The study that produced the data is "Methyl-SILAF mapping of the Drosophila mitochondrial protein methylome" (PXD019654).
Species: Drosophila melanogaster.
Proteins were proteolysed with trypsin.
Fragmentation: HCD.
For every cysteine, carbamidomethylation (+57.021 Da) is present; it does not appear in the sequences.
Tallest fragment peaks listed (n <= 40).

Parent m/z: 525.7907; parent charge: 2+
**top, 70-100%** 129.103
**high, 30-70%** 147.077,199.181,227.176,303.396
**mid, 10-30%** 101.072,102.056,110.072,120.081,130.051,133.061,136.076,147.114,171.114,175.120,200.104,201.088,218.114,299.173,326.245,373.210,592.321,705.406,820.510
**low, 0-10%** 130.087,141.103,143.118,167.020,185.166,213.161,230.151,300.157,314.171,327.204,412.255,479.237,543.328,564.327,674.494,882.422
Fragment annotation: 101.072: immonium Q, 110.072: immonium H, 130.051: y1-NH3, 147.077: y1, 200.104: y2-H2O, 201.088: y2-NH3, 218.114: y2, 479.237: b4, 564.327: a5, 592.321: b5, 705.406: b6
First choice: VNQHLLQAQ, confident
Chemical formula: C45H75N15O14; Calculated mass: 1049.5618 Da; Error: +4.8 ppm; Explained intensity: 27%; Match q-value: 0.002; Observed mass: 1049.567 Da; Stretches of unproven order: V1-H4